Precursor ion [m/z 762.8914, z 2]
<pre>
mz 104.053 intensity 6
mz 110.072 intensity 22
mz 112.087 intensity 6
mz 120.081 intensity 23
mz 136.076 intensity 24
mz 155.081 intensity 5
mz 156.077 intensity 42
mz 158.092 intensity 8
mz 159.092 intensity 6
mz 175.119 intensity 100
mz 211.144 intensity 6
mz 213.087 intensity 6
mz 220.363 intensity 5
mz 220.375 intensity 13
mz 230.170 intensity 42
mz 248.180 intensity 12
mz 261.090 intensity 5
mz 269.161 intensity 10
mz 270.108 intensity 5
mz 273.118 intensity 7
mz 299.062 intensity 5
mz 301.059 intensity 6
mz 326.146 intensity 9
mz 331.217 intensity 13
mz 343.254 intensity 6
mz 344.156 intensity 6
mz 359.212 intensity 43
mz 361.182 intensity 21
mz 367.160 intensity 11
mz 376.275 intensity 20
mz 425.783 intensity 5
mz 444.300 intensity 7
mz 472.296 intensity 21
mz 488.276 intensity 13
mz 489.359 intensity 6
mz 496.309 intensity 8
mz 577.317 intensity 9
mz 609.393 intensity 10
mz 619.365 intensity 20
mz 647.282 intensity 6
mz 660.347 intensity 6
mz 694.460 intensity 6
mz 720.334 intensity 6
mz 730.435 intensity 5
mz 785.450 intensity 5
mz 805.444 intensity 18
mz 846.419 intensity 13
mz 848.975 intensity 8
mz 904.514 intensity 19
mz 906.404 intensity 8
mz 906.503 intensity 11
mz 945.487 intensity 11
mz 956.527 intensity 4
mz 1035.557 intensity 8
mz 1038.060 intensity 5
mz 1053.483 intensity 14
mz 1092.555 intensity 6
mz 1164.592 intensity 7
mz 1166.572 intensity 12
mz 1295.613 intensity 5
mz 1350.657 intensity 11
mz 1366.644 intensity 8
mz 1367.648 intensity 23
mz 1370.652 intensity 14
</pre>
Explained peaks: 175.119 -> y1, 361.182 -> y3, 720.334 -> y6, 906.404 -> y7, 1053.483 -> y8, 1166.572 -> y9, 359.212 -> b1, 472.296 -> b2, 619.365 -> b3, 805.444 -> b4, 904.514 -> b5, 1035.557 -> b6, 1164.592 -> b7, 1350.657 -> b9, 158.092 -> y1-NH3, 273.118 -> y2-NH3, 344.156 -> y3-NH3, 331.217 -> a1, 444.300 -> a2, 261.090 -> int. ME, 104.053 -> immonium M, 112.087 -> immonium R-NH3, 120.081 -> immonium F, 159.092 -> immonium W, 230.170 -> whole tag
Best match: [+229.1629]-EIFWVMEADR [near certain, 99%]
PTMs: a TMT 6/10/11-plex tag on the N-terminus; Calculated mass: 1523.7645 Da; Matched intensity: 53%

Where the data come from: The sample was taken from Oceanidesulfovibrio marinus. Sample details: run type: fraction series; strain: CS1; material: cells. The peptides result from digestion with trypsin. Recorded with HCD fragmentation (instrument: Q Exactive Plus).